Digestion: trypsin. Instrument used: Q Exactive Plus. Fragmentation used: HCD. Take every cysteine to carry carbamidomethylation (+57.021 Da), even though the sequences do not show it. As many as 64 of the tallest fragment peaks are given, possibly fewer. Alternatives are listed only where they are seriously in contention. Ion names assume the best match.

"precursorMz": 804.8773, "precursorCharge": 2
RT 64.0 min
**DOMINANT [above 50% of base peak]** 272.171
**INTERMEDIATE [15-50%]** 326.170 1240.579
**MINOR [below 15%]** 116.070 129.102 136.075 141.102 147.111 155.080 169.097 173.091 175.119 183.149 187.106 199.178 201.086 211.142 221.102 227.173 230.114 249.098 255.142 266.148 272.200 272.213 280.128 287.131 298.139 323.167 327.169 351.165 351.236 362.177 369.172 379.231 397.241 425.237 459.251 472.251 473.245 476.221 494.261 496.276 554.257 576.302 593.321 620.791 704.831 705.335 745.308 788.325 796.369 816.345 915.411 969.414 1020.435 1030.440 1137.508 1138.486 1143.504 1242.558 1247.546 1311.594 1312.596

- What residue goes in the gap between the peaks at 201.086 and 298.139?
  The interval measures 97.053 and matches proline (P), residue mass 97.053.

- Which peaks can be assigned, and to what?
  y1+ +R 175.119; y2+ +P 272.171; y7+ 745.308; y8+ +A 816.345; y9+ +V 915.411; y10+ +D 1030.440; y12+ +PL 1240.579; y12++ 620.791; y14++ +PA 704.831; b2+ +EA 201.086; b3+ +P 298.139; b4+ +A 369.172; y2-NH3+ 255.142; b3-H2O+ 280.128; b4-H2O+ 351.165; a2+ 173.091; precursor-NH3++ 796.369; internal AP-CO 141.102; internal AP 169.097; internal PL-CO 183.149; internal PL 211.142; internal PAP 266.148; internal PLD 326.170; internal PAPL 379.231; internal PLDV 425.237; internal PAPLD 494.261; internal PLDVA 496.276; y14++ 13C 705.335

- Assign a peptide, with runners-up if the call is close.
  #1 EAPAPLDVAGGEDDPR: 99%

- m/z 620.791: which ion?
  m/z 620.791 corresponds to y12++, i.e. the last 12 residues (PLDVAGGEDDPR), charge 2+.

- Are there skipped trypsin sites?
  No site was missed.